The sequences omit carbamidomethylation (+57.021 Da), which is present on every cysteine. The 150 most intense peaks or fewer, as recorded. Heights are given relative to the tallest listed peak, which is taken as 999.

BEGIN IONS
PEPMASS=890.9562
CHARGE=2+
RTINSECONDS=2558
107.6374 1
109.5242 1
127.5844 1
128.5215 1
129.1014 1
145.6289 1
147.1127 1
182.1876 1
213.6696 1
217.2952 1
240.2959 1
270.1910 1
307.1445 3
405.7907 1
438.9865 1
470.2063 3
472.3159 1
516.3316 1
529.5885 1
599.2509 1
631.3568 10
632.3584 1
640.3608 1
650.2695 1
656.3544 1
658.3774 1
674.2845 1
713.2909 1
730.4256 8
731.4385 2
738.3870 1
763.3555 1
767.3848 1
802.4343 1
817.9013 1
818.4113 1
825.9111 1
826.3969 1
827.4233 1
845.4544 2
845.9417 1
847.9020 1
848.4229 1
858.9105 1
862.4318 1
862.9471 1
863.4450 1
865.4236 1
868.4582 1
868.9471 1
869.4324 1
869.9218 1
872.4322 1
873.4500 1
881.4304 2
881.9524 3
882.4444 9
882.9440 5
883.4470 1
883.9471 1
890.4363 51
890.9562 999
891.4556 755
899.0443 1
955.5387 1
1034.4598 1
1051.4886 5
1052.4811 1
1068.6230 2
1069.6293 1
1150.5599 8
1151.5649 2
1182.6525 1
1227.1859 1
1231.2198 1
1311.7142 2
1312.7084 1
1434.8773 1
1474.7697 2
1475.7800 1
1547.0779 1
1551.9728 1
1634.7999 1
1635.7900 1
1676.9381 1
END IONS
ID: RLVFDVPQLNEYCK, probability 0.99
Bonds covered: 10 of 13
Identified fragments:
129.1014 → y1-H2O
147.1127 → y1
270.1910 → b2
307.1445 → y2
470.2063 → y3
516.3316 → b4
599.2509 → y4
631.3568 → b5
632.3584 → b5 iso1
656.3544 → b11(2+)
713.2909 → y5
730.4256 → b6
817.9013 → b13(2+)
881.9524 → precursor-H2O(2+)
882.4444 → precursor-NH3(2+)
882.9440 → precursor-NH3(2+) iso1
883.4470 → precursor-NH3(2+) iso2
883.9471 → precursor-NH3(2+) iso3
890.9562 → precursor(2+)
891.4556 → precursor(2+) iso1
955.5387 → b8
1034.4598 → y8-NH3
1051.4886 → y8
1068.6230 → b9
1069.6293 → b9 iso1
1150.5599 → y9
1151.5649 → y9 iso1
1182.6525 → b10
1311.7142 → b11
1312.7084 → b11 iso1
1474.7697 → b12
1475.7800 → b12 iso1
1634.7999 → b13
1635.7900 → b13 iso1

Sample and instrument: The sample: run type: standard. Ions fragmented via HCD. These are synthetic peptides, not a digest.